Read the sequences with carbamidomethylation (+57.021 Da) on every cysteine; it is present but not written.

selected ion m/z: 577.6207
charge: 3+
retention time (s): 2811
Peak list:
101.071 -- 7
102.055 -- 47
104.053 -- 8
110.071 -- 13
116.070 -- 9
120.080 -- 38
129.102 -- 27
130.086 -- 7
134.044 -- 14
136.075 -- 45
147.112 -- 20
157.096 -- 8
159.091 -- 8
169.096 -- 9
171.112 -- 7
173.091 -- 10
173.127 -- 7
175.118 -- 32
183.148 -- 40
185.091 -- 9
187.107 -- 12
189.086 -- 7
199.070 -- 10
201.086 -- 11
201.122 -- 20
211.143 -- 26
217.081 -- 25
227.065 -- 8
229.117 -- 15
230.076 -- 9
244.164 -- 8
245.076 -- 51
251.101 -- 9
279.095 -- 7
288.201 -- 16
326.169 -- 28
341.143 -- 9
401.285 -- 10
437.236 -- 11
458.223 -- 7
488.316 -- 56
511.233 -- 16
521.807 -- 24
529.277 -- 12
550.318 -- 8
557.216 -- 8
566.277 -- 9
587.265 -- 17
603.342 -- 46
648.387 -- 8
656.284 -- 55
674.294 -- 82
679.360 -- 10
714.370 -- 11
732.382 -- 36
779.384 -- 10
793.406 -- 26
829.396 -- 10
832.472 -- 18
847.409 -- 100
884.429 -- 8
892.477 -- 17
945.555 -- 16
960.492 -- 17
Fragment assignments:
| m/z | ion |
|---|---|
| 175.12 | y1 +R |
| 288.20 | y2 +L |
| 401.29 | y3 +L |
| 488.32 | y4 +S |
| 603.34 | y5 +D |
| 732.38 | y6 +E |
| 847.41 | y7 +D |
| 960.49 | y8 +L |
| 529.28 | y9++ +P |
| 458.22 | b4 |
| 587.27 | b5 +E |
| 674.29 | b6 +S |
| 884.43 | b8 +PL |
| 714.37 | y6-H2O |
| 829.40 | y7-H2O |
| 341.14 | b3-H2O |
| 656.28 | b6-H2O |
| 157.10 | internal-SP-CO |
| 173.13 | internal-SL-CO |
| 183.15 | internal-PL-CO |
| 185.09 | internal-SP |
| 189.09 | internal-ES-CO |
| 199.07 | internal-ES-H2O |
| 201.12 | internal-SL |
| 211.14 | internal-PL |
| 217.08 | internal-ES |
| 227.07 | internal-DE-H2O |
| 229.12 | internal-VE |
| 245.08 | internal-DE |
| 326.17 | internal-PLD |
| 102.06 | imm E |
Candidates:
  KDDVESPLDEDSLLR, probability 99%
Formula: C72H119N19O30
Intensity explained: 64%
Source protein: Uncharacterized protein LOC116304415 (LOC116304415, A0A6P8IV47)
Position in protein: 529-543
Precursor neutral mass: 1729.840 Da
Order not shown by the fragments: K1-V4

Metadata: The sample is from Actinia fragacea. The sample: extract: SDT buffer protein extract, trypsin digest. The enzyme used for digestion was trypsin. Measured on Q Exactive HF.